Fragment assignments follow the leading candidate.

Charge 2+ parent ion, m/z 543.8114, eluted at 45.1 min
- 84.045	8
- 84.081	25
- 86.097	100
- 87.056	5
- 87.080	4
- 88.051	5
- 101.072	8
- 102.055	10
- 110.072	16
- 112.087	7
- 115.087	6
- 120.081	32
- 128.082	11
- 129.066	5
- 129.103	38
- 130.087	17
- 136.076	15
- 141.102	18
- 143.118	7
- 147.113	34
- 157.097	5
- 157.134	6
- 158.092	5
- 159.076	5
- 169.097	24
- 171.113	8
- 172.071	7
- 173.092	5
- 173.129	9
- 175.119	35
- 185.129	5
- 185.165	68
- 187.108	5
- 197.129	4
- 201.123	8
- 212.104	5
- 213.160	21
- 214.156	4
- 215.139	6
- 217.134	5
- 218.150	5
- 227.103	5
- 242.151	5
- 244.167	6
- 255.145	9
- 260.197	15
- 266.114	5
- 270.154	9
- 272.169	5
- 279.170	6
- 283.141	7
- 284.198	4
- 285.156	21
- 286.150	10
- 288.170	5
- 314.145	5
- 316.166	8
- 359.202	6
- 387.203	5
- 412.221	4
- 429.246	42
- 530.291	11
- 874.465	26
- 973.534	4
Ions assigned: y_1 = 147.113, y_2 = 218.150, y_4 = 429.246, y_5 = 530.291, y_9 = 874.465, y_10 = 973.534, b_2 = 213.160, y_1-18 = 129.103, y_1-17 = 130.087, y_2-17 = 201.123, y_4-17 = 412.221, a_2 = 185.165, int(VG) = 157.097, int(IT-18) = 197.129, int(PN) = 212.104, int(IT) = 215.139, int(PNA) = 283.141, K-17 immonium = 84.081, L/I immonium = 86.097, N immonium = 87.056
Proposed peptide: IVGSSITPNAK
Conf.: 99%
Calculated mass: 1085.6081 Da
Mass error: +0.2 ppm
Bond coverage: 6 of 10
Source protein: Glycine N-acyltransferase-like protein (CELE_F43H9.4, Q95ZT6)
Observed mass: 1085.608 Da

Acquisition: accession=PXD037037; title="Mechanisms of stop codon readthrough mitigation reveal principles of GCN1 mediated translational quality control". The study covers Caenorhabditis elegans and Homo sapiens. Enzymatic digestion was performed using trypsin. Recorded with HCD fragmentation (instrument: Q Exactive HF).